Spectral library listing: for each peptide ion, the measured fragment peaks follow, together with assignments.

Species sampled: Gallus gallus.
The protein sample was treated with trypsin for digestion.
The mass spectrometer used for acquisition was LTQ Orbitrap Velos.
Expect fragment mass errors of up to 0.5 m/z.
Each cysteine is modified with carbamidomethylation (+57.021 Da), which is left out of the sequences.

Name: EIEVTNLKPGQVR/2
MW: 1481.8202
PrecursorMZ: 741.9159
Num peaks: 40
326.3 5
354.2 6 b3-18
372.4 5 b3
453.1 7
506.9 6 y9^2+
536.4 8
539.3 9 y5-17
554.5 4 b5-18
556.3 100 y5
557.3 27 y5 isotope
612.4 6
641.4 6
668.5 6 b6-18
677.6 9 y12^2+
681.0 6
684.5 34 y6
685.6 6 y6 isotope
686.4 6 b6
688.6 5
689.6 5
693.4 5
695.5 6
700.3 4
701.0 7
705.7 7
707.0 5
708.3 6
710.7 8
712.2 22
713.3 4
715.5 7
781.4 8 b7-18
782.6 7
797.8 11 y7
799.7 7 b7
907.9 34
911.8 14 y8
912.7 7 y8 isotope
1012.7 18 y9
1014.0 8
Match confidence: confident